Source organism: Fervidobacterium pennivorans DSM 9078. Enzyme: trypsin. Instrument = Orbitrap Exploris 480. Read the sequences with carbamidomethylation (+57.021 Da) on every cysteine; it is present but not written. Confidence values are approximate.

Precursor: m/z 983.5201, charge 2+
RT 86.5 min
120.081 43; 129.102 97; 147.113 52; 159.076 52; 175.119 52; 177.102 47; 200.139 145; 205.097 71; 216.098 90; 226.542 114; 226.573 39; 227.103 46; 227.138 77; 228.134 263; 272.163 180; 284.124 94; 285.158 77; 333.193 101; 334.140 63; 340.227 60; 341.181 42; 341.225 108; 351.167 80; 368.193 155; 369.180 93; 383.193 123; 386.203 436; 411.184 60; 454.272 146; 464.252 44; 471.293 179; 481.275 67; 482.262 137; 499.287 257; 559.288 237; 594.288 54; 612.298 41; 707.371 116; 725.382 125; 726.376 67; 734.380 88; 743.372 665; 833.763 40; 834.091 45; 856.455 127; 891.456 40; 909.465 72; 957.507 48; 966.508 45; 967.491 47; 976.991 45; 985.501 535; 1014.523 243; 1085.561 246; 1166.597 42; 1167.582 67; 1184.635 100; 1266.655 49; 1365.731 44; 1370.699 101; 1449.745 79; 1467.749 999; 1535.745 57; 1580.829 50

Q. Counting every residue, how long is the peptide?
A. Length: 19 residues.

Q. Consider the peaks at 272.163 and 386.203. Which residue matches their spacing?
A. Gap 114.040: asparagine (N), residue mass 114.043.

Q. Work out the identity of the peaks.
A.
y(1) +K	147.113
y(2) +W	333.193
y(4) +PE	559.288
y(6) +PS	743.372
y(7) +L	856.455
y(8) +T	957.507
y(9) +G	1014.523
y(10) +A	1085.561
y(11) +V	1184.635
y(13) +GE	1370.699
y(14) +P	1467.749
y(14)^2+	734.380
y(15) +L	1580.829
b(2) +TG	159.076
b(3) +I	272.163
b(4) +N	386.203
b(5) +L	499.287
y(1)-H2O	129.102
y(14)-H2O	1449.745
y(14)-H2O^2+	725.382
b(4)-H2O	368.193
b(4)-NH3	369.180
b(5)-H2O	481.275
b(5)-NH3	482.262
a(5)	471.293
internal IN-CO	200.139
internal PE	227.103
internal IN	228.134
internal PGE	284.124
internal GIN	285.158
internal PGEV	383.193

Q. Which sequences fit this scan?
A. TGINLPGEVAGTLPSPEWK - secure, 99%

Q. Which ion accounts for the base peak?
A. m/z 1467.749 is identified as y(14), representing the last 14 residues (PGEVAGTLPSPEWK), charge 1+.

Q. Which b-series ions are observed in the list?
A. b2, b3, b4 and b5.

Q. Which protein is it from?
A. Cell division protein FtsI/penicillin-binding protein 2 (Ferpe_1430, H9UDA8), residues 355 to 373.

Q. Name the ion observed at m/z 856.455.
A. The m/z 856.455 peak is y(7), meaning the last 7 residues (LPSPEWK), charge 1+.